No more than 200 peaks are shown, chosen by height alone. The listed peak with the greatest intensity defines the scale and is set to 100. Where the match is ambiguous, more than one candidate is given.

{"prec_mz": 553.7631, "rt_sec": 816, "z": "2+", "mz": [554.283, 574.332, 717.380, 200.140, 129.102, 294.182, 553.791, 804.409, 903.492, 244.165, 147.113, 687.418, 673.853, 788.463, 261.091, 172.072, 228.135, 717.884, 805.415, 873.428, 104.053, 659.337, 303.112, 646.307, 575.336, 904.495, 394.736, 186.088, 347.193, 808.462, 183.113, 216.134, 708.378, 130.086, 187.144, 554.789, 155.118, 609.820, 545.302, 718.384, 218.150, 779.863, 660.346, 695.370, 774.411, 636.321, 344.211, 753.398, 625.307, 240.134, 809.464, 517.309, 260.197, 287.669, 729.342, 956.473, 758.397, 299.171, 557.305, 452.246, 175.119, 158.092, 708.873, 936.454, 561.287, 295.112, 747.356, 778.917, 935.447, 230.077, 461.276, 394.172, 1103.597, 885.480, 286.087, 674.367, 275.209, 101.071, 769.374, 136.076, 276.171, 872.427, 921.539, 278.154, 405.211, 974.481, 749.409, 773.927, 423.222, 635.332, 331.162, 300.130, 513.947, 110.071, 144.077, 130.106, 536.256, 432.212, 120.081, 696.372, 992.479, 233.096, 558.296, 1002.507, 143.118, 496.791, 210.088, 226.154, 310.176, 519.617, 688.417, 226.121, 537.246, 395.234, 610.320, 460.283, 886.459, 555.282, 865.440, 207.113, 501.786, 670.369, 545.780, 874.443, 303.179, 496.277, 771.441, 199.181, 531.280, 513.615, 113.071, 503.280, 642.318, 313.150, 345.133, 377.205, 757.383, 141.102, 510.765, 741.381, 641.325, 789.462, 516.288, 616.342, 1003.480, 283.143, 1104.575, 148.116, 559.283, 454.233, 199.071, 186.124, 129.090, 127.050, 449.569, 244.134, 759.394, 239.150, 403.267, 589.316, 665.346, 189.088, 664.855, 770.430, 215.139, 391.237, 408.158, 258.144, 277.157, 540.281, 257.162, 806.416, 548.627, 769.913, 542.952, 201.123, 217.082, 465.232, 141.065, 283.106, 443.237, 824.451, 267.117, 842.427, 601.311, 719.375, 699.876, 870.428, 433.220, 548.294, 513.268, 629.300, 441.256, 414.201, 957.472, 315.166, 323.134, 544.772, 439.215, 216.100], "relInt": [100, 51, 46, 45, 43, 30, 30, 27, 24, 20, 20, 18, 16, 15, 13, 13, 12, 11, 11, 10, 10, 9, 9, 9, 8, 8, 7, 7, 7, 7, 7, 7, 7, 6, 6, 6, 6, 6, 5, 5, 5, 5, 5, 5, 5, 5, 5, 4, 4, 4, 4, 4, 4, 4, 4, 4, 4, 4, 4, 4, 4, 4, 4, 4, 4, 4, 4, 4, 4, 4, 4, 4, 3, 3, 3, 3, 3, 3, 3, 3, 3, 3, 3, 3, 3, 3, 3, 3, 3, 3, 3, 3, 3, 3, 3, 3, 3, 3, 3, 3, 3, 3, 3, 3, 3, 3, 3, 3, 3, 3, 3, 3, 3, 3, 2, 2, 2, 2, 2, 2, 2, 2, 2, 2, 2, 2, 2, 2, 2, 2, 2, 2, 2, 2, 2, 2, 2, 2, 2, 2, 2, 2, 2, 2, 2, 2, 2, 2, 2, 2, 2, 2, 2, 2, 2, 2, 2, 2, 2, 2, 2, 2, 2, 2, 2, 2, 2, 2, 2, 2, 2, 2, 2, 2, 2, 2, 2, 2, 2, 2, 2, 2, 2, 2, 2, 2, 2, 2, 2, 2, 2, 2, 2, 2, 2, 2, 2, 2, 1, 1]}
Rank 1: NGMSGAEIAEK
Certainty: 0.98
Other contenders: -
PTMs: none
Calculated monoisotopic mass: 1105.5074 Da
Precursor error: +3.9 ppm
Share of listed intensity explained: 20%
Protein: Peptidase membrane zinc metallopeptidase (Celly_0907, F0RDJ1)
Peak labels: {"147.113": "y1", "347.193": "y3", "460.283": "y4", "589.316": "y5", "717.380": "y7", "804.409": "y8", "935.447": "y9", "992.479": "y10", "172.072": "b2", "303.112": "b3", "129.102": "y1-H2O", "130.086": "y1-NH3", "258.144": "y2-H2O", "286.087": "b3-NH3", "144.077": "a2", "216.100": "SGA internal", "104.053": "immonium M", "130.106": "y1-H2O+i", "148.116": "y1+i", "718.384": "y7+i", "805.415": "y8+i", "806.416": "y8+2i", "936.454": "y9+i"}
Probable second peptide in the scan: NLSKDTVDTLGNQKK, charge 3, m/z 554.30; its peaks: b2 228.135, y2 275.209, b3 315.166, y3 403.267, y4 517.309, y5 574.332, b6 659.337, y6 687.418, y7 788.463, b8 873.428, y8 903.492, b9 974.481

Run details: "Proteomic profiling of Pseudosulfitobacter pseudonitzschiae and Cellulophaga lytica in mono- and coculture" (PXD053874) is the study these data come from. The study covers Cellulophaga lytica and Pseudosulfitobacter pseudonitzschiae. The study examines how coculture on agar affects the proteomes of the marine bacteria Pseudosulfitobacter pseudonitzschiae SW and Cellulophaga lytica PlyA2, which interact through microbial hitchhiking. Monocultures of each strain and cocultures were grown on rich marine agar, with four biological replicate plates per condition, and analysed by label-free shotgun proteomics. Recorded for this sample: material: cells from agar colonies; medium: RMAR agar (1.2% agar). enzyme=trypsin. Fragmentation: HCD; instrument: Orbitrap Exploris 480.